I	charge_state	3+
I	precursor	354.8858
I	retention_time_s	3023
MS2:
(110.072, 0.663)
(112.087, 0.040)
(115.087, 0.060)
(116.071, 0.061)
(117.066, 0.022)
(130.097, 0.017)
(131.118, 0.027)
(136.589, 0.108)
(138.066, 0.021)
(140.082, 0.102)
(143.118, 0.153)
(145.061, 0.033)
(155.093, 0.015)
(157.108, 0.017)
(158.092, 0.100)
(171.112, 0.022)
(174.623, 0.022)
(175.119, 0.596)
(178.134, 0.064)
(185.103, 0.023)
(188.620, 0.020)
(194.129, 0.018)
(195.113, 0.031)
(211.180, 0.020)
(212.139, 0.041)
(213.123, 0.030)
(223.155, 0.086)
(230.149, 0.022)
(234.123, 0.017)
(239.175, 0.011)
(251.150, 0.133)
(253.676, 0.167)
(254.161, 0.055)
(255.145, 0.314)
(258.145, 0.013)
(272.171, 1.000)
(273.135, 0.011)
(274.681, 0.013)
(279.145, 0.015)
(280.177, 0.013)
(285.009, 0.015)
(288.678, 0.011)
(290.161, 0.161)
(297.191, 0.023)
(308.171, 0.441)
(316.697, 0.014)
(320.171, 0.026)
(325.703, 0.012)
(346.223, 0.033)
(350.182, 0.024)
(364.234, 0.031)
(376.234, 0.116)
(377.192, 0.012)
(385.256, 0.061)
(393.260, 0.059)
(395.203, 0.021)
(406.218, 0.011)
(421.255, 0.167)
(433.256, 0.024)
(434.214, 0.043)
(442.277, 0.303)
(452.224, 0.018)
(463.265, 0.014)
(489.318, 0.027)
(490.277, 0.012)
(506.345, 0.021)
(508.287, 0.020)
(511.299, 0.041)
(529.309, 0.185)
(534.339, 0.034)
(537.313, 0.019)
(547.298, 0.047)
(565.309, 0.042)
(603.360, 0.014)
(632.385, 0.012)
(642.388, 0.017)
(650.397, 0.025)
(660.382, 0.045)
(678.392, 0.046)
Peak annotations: 110.072: imm(H); 112.087: imm(R-NH3); 117.066: int(SG-CO); 136.589: y2++; 143.118: a2+; 145.061: int(SG); 157.108: y1-H2O+; 158.092: y1-NH3+; 171.112: b2+; 175.119: y1+; 223.155: int(LH-CO); 251.150: int(LH); 254.161: y2-H2O+; 255.145: y2-NH3+; 258.145: int(LSG); 272.171: y2+; 280.177: a3+; 290.161: b3-H2O+; 308.171: b3+; 364.234: int(LHL); 385.256: y3+; 393.260: a4+; 421.255: b4+; 442.277: y4+; 506.345: a5+; 511.299: y5-H2O+; 529.309: y5+; 534.339: b5+; 603.360: b6-H2O+; 642.388: y6+; 650.397: a7+; 660.382: b7-H2O+; 678.392: b7+
Best candidate: GLHLLSGLPR
Probability correct: 0.99
Precursor mass error: +0.9 ppm; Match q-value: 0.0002; Protein match: Cell shape-determining protein MreB (mreB, Q31RI7); Order not shown by the fragments: G1-L2

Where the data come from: This one is from Synechococcus elongatus PCC 7942 = FACHB-805. Sample conditions: strain: PCC 7942; material: isolated thylakoid membranes; genotype: wild type; medium: BG11; treatment: growth light (40 µmol photons m-2 s-1); time: 14 days. Proteins were subjected to digestion with trypsin. What were the spectra measured on? Q Exactive.